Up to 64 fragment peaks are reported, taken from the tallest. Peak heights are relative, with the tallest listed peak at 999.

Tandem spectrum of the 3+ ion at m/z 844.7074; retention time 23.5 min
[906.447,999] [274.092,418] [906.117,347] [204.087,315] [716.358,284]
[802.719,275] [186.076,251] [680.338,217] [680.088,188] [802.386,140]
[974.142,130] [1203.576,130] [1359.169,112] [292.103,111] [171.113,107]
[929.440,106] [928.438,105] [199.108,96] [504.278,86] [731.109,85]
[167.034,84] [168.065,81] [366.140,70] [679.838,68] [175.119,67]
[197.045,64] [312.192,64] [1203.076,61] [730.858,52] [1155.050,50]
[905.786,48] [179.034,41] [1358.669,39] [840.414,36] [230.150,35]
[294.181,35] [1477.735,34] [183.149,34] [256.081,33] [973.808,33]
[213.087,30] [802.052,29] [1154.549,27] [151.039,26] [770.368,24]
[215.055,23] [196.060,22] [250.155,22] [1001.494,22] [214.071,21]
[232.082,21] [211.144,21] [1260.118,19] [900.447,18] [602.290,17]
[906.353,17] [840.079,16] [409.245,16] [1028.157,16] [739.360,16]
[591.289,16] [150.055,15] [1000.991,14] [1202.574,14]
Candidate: not identified
Neutral mass: 2531.100 Da

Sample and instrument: The peptides result from digestion with trypsin. Note that fragmentation was by HCD.